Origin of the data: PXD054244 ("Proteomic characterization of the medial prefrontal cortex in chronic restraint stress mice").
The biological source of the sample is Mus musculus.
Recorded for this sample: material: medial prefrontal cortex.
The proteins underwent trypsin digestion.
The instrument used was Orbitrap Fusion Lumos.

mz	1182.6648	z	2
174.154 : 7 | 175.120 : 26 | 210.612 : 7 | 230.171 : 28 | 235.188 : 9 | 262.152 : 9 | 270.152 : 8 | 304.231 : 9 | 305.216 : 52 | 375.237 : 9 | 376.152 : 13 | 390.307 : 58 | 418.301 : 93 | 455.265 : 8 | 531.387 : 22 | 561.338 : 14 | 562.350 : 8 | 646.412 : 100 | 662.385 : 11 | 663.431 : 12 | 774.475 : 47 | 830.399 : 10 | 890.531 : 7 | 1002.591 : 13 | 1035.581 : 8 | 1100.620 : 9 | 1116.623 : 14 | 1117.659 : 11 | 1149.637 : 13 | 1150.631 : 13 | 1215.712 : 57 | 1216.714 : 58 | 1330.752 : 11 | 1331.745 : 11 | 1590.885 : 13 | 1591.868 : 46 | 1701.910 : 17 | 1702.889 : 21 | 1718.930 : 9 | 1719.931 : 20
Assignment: (+304.21)-ILDQPYDVNLQVTSVLSR (0.99)
Formula: C99[13C]7H175N25[15N]2O33 | Precursor mass error: +5.5 ppm | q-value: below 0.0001 | Source protein: FHF complex subunit HOOK interacting protein 2A (Fhip2a, Q8CDM8) | Protein positions: 645-662 | Species: Mus musculus | Precursor neutral mass: 2363.315 Da
Peak labels:
* 646.412 = b3
* 418.301 = b1
* 1216.714 = y11 isotope
* 390.307 = a1
* 1215.712 = y11
* 305.216 = tag ion
* 774.475 = b4
* 175.120 = y1
* 531.387 = b2
* 1701.910 = y15-NH3
* 561.338 = y5
* 1002.591 = y9
* 376.152 = int PYD
* 1331.745 = y12 isotope
* 1330.752 = y12
* 662.385 = y6
* 1718.930 = y15
* 262.152 = y2
* 375.237 = y3
* 455.265 = int VNLQ